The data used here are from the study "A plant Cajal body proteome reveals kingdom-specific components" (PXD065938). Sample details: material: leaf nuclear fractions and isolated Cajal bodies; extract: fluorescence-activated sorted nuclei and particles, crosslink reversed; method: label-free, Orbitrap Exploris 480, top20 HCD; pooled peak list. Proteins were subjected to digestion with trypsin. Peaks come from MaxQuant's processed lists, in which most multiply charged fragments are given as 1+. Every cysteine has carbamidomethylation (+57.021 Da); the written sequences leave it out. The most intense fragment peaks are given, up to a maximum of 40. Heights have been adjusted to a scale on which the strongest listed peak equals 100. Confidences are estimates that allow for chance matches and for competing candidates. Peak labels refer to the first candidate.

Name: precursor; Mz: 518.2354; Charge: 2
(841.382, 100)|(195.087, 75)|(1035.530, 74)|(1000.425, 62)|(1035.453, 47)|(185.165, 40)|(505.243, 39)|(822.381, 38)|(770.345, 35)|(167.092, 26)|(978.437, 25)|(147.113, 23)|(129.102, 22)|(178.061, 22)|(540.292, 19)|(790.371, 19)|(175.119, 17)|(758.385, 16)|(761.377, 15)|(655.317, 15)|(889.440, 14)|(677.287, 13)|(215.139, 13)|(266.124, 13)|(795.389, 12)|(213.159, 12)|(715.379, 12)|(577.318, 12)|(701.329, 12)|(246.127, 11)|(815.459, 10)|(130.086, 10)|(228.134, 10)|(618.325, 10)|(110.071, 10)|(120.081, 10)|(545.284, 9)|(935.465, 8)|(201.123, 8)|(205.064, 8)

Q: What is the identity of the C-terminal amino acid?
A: R = arginine.

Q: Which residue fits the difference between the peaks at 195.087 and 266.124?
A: Observed difference: 71.037. Matching residue: alanine (A). Residue mass: 71.037.

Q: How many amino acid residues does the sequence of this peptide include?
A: 9 amino acid residues.

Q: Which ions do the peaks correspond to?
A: 175.119 (y1); 540.292 (y4); 655.317 (y5); 770.345 (y6); 841.382 (y7); 978.437 (y8); 195.087 (b2); 266.124 (b3); 167.092 (a2); 110.071 (Imm-H); 120.081 (Imm-F)

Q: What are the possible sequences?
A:
* GHADDAFFR - near certain

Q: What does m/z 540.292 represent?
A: The peak at m/z 540.292 is the ion y4, which here means the last 4 residues (AFFR), charge 1+.

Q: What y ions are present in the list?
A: y1, y4, y5, y6, y7 and y8.

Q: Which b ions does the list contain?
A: b2 and b3.